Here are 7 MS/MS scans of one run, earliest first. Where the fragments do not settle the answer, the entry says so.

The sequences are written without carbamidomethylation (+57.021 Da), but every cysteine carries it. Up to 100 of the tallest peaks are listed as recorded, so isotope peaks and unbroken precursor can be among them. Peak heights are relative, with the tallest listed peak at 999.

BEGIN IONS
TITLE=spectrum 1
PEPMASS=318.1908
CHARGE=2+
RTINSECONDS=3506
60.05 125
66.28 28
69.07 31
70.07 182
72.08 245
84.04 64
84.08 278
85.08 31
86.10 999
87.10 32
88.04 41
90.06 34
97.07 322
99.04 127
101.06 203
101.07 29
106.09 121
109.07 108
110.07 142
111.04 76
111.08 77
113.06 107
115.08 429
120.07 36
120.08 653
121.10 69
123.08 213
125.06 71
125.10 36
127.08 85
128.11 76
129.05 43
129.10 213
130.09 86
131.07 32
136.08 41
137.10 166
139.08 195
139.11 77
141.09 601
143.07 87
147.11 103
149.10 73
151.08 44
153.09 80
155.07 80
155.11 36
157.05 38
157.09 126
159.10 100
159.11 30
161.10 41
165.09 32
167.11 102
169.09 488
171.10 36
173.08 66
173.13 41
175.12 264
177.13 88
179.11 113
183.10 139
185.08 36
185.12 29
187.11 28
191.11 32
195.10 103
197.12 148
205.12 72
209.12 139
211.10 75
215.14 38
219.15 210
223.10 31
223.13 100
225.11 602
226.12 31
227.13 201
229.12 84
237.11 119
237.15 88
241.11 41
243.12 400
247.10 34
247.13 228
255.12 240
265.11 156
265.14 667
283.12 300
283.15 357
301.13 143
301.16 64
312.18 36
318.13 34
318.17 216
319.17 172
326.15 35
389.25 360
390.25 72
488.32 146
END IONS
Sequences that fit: no peptide assigned

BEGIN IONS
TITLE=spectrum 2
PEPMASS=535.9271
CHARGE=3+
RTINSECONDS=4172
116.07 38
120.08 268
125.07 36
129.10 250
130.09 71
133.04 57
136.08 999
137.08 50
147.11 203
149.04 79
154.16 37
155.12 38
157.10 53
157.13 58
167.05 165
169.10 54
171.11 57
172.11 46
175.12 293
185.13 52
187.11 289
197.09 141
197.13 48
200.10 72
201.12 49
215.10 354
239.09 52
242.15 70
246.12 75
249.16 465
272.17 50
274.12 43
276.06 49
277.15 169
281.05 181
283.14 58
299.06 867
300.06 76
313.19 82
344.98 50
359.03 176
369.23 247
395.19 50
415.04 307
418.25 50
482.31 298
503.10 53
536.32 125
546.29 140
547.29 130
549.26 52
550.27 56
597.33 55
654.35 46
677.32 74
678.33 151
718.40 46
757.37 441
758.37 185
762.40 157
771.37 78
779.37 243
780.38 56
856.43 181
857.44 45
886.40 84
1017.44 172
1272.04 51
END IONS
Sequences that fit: no confident match

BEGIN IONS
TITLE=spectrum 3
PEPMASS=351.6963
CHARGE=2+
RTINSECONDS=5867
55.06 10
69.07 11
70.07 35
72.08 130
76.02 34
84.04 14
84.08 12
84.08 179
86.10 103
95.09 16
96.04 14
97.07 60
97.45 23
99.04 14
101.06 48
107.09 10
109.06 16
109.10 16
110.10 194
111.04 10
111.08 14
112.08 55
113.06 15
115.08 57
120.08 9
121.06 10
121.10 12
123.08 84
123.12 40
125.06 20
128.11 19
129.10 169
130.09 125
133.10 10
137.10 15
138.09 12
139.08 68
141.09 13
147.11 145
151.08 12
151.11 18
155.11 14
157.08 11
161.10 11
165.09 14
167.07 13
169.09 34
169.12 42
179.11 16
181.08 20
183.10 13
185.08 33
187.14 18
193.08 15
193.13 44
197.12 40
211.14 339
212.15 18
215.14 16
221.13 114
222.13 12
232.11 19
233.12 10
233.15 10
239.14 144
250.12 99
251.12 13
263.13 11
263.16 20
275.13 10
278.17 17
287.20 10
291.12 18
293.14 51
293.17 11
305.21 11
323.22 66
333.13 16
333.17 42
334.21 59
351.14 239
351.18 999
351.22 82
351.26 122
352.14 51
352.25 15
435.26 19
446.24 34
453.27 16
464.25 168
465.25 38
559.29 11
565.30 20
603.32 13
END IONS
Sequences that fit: no reliable match

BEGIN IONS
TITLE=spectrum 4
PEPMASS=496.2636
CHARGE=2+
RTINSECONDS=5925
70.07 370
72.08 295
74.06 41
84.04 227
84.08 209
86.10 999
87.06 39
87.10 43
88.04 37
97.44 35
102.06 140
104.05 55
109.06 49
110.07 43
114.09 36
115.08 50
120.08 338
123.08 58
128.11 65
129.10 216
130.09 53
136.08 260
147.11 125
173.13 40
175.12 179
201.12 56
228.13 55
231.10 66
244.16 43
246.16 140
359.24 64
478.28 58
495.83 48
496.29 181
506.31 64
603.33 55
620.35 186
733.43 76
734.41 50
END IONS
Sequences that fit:
1. EELNFLAR | 95%
Annotated peaks:
m/z 86.10: imm L/I
m/z 120.08: imm F
m/z 84.04: imm E-H2O
m/z 620.35: y5
m/z 175.12: y1
m/z 246.16: y2
m/z 102.06: a1
m/z 733.43: y6
m/z 231.10: a2
m/z 506.31: y4
m/z 359.24: y3
m/z 603.33: y5-NH3
m/z 228.13: int(LN)
m/z 87.10: imm L/I M+1
m/z 87.06: imm N

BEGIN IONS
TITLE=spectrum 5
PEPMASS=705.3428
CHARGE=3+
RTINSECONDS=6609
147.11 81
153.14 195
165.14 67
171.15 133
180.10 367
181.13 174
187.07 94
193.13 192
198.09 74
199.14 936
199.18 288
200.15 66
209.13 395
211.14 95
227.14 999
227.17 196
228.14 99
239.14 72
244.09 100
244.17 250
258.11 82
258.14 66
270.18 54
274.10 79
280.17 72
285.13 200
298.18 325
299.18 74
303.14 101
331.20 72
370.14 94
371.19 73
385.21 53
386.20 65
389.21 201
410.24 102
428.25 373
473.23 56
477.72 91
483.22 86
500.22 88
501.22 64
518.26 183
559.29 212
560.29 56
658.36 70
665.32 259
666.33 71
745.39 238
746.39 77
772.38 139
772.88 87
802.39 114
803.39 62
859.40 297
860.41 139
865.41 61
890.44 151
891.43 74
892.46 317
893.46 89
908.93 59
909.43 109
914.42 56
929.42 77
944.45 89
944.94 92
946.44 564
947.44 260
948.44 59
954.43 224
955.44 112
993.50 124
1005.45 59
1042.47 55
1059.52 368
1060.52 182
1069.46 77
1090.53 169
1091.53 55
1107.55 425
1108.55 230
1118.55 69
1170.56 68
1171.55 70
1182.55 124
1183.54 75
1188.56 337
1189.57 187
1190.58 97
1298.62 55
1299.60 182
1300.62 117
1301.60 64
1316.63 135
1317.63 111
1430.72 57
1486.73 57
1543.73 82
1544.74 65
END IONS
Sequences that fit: not identified

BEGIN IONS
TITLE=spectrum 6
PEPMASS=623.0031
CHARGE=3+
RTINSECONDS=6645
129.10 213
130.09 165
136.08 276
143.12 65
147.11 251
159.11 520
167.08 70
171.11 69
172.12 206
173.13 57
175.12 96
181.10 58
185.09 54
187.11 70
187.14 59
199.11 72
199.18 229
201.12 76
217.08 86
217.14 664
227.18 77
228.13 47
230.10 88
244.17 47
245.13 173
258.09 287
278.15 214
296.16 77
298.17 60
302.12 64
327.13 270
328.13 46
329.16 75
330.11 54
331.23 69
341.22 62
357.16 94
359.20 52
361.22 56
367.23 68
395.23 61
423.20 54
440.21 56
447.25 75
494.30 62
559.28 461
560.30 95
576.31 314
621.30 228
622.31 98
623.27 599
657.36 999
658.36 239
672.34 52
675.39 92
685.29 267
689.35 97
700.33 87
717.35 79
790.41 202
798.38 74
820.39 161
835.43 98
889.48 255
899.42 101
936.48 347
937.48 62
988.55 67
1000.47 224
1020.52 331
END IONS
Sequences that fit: no confident match

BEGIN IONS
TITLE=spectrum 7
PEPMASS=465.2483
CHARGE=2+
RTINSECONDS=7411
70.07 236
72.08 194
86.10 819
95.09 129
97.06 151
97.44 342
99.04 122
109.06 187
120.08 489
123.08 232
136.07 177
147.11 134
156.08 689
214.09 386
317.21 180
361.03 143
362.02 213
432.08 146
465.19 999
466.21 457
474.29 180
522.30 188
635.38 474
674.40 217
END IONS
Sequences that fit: no peptide assigned

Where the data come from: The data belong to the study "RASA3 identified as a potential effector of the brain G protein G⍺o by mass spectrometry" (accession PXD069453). organism=Mus musculus. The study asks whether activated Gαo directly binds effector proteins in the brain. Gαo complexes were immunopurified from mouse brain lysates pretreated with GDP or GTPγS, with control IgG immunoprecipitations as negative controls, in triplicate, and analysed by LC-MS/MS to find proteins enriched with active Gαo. Sample conditions: material: whole brain lysate immunoprecipitate; treatment: control IgG IP; extract: gel plug in-gel tryptic digest. Enzymatic digestion was performed using trypsin. The instrument used was Q Exactive Plus.